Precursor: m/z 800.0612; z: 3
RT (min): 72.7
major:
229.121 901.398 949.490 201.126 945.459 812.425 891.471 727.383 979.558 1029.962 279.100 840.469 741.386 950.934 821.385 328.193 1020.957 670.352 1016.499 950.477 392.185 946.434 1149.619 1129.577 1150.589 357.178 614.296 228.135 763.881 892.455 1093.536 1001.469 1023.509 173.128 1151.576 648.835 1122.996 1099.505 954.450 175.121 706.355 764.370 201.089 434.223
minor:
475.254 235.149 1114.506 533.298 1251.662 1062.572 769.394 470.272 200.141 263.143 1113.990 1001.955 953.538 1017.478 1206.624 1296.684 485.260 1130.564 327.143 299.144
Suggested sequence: VTNYNSAHDQNSNLLIEYFR
Estimated probability: 85%
Alternative assignments: none of these (confidence 15%)
Elemental formula: C105H156N30O35; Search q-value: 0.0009; Protein's organism: Homo sapiens; Observed mass: 2397.162 Da
Fragment ions: 175.12 -> y(1)+; 485.26 -> y(3)+; 614.30 -> y(4)+; 727.38 -> y(5)+; 840.47 -> y(6)+; 953.54 -> y(7)+; 1099.51 -> y(18)++; 201.13 -> b(2)+; 299.14 -> y(4)-NH3++; 1251.66 -> y(10)-NH3+; 1029.96 -> b(18)-H2O++; 173.13 -> a(2)+

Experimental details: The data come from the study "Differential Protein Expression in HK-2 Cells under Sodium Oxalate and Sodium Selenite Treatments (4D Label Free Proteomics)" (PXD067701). Sampled organism(s): Homo sapiens. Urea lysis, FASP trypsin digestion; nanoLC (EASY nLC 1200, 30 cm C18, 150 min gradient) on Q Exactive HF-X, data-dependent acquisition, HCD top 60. The protein sample was treated with trypsin for digestion. Fragmentation | HCD.